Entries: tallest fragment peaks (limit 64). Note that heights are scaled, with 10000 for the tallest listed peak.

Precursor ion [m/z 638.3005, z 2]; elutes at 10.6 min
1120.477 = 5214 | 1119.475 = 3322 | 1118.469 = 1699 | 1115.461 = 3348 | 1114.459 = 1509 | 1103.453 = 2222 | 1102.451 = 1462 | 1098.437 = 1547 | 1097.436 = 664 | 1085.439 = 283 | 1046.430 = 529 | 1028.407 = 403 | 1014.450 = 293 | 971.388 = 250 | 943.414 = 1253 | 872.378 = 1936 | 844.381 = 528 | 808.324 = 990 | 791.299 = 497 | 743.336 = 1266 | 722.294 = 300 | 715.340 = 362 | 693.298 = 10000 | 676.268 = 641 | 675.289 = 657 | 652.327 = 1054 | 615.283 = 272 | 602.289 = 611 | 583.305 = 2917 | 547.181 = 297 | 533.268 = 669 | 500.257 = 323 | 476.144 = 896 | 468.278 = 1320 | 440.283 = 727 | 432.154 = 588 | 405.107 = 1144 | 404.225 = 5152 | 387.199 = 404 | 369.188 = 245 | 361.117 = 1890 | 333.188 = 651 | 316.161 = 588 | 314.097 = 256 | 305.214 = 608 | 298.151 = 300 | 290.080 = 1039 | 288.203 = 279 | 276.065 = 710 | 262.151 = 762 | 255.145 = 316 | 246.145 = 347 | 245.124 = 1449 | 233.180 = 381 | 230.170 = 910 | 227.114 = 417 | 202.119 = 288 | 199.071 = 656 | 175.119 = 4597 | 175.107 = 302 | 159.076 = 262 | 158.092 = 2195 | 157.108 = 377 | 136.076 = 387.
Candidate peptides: {"[TMTpro]-YDC[Carbamidomethyl]EAASR": "confident, 99%"}
Mods: a TMTpro tag on the N-terminus and carbamidomethylation on C3 | Elemental formula: C46[13C]7H83N13[15N]2O19S | Calculated monoisotopic mass: 1274.5886 Da | Precursor error: -1.7 ppm | Matched intensity: 61% | Cleavages seen: 7 of 7 | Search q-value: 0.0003 | Organism: Rattus norvegicus
Annotated peaks: 693.298: y6, 404.225: y4, 175.119: y1, 583.305: b2, 158.092: y1-NH3, 872.378: b4, 361.117: int. C[Carbamidomethyl]EA, 245.124: y2-NH3, 468.278: b1, 743.336: b3, 943.414: b5, 405.107: int. DC[Carbamidomethyl]E, 290.080: int. C[Carbamidomethyl]E, 808.324: y7, 476.144: int. DC[Carbamidomethyl]EA, 262.151: y2, 440.283: a1, 276.065: int. DC[Carbamidomethyl], 533.268: y5, 675.289: y6-H2O, 333.188: y3, 676.268: y6-NH3, 305.214: tag ion, 432.154: int. C[Carbamidomethyl]EAA, 316.161: y3-NH3, 844.381: a4, 791.299: y7-NH3, 387.199: y4-NH3, 136.076: Imm-Y, 157.108: y1-H2O, 715.340: a3, 1014.450: b6, 159.076: int. AS

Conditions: The specimen is from Rattus norvegicus. Sample details: material: whole brain. Digestion protease: trypsin. Run on Orbitrap Fusion, fragmented with HCD.